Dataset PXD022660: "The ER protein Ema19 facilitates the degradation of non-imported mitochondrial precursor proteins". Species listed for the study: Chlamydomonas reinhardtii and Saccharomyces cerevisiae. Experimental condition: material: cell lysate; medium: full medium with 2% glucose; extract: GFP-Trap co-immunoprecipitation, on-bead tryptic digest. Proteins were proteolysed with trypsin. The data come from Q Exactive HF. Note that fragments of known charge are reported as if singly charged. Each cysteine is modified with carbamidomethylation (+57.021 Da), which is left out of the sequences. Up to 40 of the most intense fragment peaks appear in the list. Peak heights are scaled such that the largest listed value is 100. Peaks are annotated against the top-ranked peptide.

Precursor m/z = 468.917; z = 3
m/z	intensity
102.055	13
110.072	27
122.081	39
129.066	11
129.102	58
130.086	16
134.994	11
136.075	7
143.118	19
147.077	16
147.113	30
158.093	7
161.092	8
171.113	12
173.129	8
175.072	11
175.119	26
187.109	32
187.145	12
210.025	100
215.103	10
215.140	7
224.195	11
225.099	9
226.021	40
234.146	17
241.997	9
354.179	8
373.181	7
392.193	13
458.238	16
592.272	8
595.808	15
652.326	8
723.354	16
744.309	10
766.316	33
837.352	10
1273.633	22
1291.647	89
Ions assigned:
  147.113 y1
  234.146 y2
  458.238 y4
  595.808 y10++
  1291.647 y11
  215.140 b2
  129.102 y1-H2O
  130.086 y1-NH3
  354.179 y3-NH3
  1273.633 y11-H2O
  187.145 a2
  110.072 imm H
Possible sequences:
- ITDRPHNISHSK, 90%
Formula: C59H97N21O19
Calculated mass: 1403.7270 Da
Backbone bonds with an ion: 5 of 11
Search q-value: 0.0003
Organism: Saccharomyces cerevisiae
Observed mass: 1403.729 Da
Order not shown by the fragments: D3-I8, S9-H10